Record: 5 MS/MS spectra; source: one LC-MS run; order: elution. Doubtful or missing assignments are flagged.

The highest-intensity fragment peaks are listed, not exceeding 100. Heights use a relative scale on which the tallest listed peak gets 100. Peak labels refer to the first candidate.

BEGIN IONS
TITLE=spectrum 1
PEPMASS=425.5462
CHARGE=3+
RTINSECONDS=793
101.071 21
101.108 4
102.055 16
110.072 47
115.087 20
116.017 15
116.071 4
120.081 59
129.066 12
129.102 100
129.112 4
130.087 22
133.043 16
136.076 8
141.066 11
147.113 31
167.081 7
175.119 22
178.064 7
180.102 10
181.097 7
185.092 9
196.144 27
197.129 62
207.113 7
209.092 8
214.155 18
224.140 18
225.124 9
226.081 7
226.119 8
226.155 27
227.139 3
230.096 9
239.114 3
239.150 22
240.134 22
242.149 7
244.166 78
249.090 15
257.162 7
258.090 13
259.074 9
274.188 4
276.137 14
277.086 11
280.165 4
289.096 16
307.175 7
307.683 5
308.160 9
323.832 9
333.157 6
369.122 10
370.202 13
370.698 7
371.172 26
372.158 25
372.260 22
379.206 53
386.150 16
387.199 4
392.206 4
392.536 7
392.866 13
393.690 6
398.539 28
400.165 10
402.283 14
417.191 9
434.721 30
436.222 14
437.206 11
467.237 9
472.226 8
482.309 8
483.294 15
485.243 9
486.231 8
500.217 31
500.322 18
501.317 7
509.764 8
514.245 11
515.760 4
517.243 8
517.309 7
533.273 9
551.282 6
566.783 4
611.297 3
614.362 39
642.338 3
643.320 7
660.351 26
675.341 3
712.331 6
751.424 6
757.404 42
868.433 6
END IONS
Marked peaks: [(147.11, "y1 +K"), (244.17, "y2 +P"), (372.26, "y3 +K"), (500.32, "y4 +Q"), (660.35, "y5 +C[Carbamidomethyl]"), (757.40, "y6 +P"), (379.21, "y6^2"), (517.24, "y8^2 +M[Oxidation]E"), (242.15, "b2 +QL"), (129.10, "y1-18"), (130.09, "y1-17"), (226.16, "y2-18"), (227.14, "y2-17"), (482.31, "y4-18"), (483.29, "y4-17"), (643.32, "y5-17"), (868.43, "y7-18"), (434.72, "y7-18^2"), (485.24, "y8-64^2"), (224.14, "b2-18"), (225.12, "b2-17"), (371.17, "b3-18"), (372.16, "b3-17"), (500.22, "b4-18"), (551.28, "b5-64"), (101.07, "a1"), (214.16, "a2"), (386.15, "internal PC[Carbamidomethyl]Q"), (417.19, "internal C[Carbamidomethyl]QK"), (514.25, "internal PC[Carbamidomethyl]QK"), (611.30, "internal PC[Carbamidomethyl]QKP"), (101.11, "imm(K)"), (102.06, "imm(E)"), (133.04, "imm(C(cam))")]
Peptide: QLM[Oxidation]EPC[Carbamidomethyl]QKPK
Certainty: 99%
Not ruled out: -
Precursor error: +0.7 ppm | Share of listed intensity explained: 48% | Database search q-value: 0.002

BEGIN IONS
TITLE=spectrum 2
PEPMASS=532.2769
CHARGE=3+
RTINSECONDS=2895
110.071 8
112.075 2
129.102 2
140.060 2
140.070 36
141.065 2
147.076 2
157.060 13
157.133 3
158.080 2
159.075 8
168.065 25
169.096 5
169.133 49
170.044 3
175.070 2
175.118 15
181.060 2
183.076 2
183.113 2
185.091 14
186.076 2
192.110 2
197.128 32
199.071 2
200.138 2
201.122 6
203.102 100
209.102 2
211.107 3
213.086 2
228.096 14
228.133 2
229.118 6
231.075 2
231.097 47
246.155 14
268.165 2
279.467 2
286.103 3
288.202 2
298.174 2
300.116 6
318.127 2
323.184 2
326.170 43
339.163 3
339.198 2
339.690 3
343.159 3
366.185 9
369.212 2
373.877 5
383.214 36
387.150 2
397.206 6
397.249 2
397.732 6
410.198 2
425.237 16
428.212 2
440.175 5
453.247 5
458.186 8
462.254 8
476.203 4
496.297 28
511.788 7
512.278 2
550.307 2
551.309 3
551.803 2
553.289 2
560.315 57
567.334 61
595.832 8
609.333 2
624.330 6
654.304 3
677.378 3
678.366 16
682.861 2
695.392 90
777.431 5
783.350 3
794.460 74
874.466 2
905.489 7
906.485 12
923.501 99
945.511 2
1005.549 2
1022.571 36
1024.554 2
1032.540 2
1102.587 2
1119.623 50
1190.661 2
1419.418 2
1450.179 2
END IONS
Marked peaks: [(175.12, "y1 +R"), (246.16, "y2 +A"), (383.21, "y3 +H"), (192.11, "y3^2"), (496.30, "y4 +I"), (567.33, "y5 +A"), (695.39, "y6 +Q"), (794.46, "y7 +V"), (397.73, "y7^2"), (923.50, "y8 +E"), (462.25, "y8^2"), (1022.57, "y9 +V"), (511.79, "y9^2"), (1119.62, "y10 +P"), (560.32, "y10^2"), (1190.66, "y11 +A"), (595.83, "y11^2"), (682.86, "y13^2 +SS"), (231.10, "b2 +TE"), (318.13, "b3 +S"), (366.19, "y3-17"), (550.31, "y5-17"), (678.37, "y6-17"), (339.69, "y6-17^2"), (777.43, "y7-17"), (905.49, "y8-18"), (453.25, "y8-18^2"), (1005.55, "y9-17"), (1102.59, "y10-17"), (551.31, "y10-18^2"), (551.80, "y10-17^2"), (213.09, "b2-18"), (300.12, "b3-18"), (387.15, "b4-18"), (458.19, "b5-18"), (654.30, "b7-18"), (783.35, "b8-18"), (203.10, "a2"), (141.07, "internal SA-18"), (147.08, "internal SS-28"), (157.06, "internal SS-18"), (159.08, "internal SA"), (169.10, "internal AP"), (169.13, "internal PV-28"), (175.07, "internal SS"), (197.13, "internal PV"), (200.14, "internal VQ-28"), (201.12, "internal VE-28"), (209.10, "internal HA"), (211.11, "internal VE-18"), (228.13, "internal VQ"), (229.12, "internal VE"), (268.17, "internal APV"), (326.17, "internal PVE"), (343.16, "internal SSAP"), (397.21, "internal APVE"), (425.24, "internal PVEV"), (428.21, "internal EVQA"), (624.33, "internal PVEVQA"), (110.07, "imm(H)")]
Peptide: TESSAPVEVQAIHAR
Certainty: 75%
Not ruled out: -

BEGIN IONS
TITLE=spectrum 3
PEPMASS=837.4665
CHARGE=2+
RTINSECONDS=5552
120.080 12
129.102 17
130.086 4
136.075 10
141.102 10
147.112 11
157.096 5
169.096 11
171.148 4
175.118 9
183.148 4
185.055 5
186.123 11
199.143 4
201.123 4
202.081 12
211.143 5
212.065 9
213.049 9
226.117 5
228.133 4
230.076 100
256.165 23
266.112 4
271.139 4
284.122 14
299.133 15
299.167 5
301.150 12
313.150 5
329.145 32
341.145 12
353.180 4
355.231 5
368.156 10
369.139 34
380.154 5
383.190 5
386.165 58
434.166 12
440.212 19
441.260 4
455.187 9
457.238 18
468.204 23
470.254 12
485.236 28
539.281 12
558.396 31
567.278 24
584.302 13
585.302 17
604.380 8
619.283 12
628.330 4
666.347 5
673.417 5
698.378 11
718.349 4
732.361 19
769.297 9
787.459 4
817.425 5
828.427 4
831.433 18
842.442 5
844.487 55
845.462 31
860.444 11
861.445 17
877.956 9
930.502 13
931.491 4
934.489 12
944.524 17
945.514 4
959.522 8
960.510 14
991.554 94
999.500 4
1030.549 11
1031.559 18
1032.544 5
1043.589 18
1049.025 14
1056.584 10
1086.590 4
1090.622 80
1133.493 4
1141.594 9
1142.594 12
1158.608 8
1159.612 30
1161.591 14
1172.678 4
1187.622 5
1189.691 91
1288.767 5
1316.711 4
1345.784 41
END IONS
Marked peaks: [(147.11, "y1 +K"), (558.40, "y4 +K[Carbamidomethyl]LI"), (673.42, "y5 +D"), (787.46, "y6 +N"), (844.49, "y7 +G"), (991.55, "y8 +F"), (1090.62, "y9 +V"), (1189.69, "y10 +V"), (1288.77, "y11 +V"), (1345.78, "y12 +G"), (230.08, "b2 +DN"), (329.15, "b3 +V"), (386.17, "b4 +G"), (485.24, "b5 +V"), (584.30, "b6 +V"), (129.10, "y1-18"), (130.09, "y1-17"), (212.07, "b2-18"), (213.05, "b2-17"), (368.16, "b4-18"), (369.14, "b4-17"), (468.20, "b5-17"), (567.28, "b6-17"), (666.35, "b7-17"), (202.08, "a2"), (301.15, "a3"), (457.24, "a5"), (157.10, "internal VG"), (171.15, "internal VV-28"), (199.14, "internal VV"), (256.17, "internal VGV"), (271.14, "internal NVG"), (355.23, "internal VGVV"), (434.17, "internal FGND"), (120.08, "imm(F)")]
Peptide: DNVGVVVFGNDK[Carbamidomethyl]LIK
Certainty: 70%
Not ruled out: -

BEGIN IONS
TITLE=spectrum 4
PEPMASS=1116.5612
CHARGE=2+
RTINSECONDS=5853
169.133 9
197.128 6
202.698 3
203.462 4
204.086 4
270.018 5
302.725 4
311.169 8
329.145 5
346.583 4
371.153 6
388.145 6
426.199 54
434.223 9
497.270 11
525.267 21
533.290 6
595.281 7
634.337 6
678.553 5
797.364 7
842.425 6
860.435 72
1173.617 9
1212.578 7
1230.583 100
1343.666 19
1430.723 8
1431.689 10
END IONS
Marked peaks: [(434.22, "y4"), (533.29, "y5 +V"), (634.34, "y6 +T"), (860.44, "y8 +PE"), (1230.58, "y12"), (1343.67, "y13 +I"), (842.43, "y8-18"), (1212.58, "y12-18"), (169.13, "internal PV-28"), (197.13, "internal PV"), (311.17, "internal PVN"), (329.15, "internal VND"), (371.15, "internal PTGD"), (426.20, "internal PVND"), (525.27, "internal PVNDV")]
Peptide: YLPVNDVSIPTGDPETVEGTK selected as M+1
Certainty: 90%
Not ruled out: -
Share of listed intensity explained: 79% | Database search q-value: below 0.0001

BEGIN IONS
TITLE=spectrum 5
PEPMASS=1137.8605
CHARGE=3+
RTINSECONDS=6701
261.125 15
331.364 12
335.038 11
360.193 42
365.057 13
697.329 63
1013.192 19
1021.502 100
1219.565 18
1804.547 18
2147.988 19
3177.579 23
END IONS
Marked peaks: [(697.33, "y5"), (1021.50, "y8 +PNI"), (261.13, "b2 +M[Oxidation]L"), (360.19, "b3 +V")]
Peptide: M[Oxidation]LVEQC[Carbamidomethyl]LAPEESELEKNEEDPNIPYFDR selected as M+1
Certainty: 55%
Not ruled out: -

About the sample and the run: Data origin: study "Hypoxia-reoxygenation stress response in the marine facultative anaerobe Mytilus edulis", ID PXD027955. Derived from Mytilus edulis. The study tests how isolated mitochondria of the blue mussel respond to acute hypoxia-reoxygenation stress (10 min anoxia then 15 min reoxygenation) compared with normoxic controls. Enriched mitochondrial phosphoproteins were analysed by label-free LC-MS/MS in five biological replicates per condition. The sample: material: digestive gland mitochondria; extract: phosphoprotein enrichment; treatment: normoxic control. The protein sample was treated with trypsin for digestion. Instrument used: Q Exactive.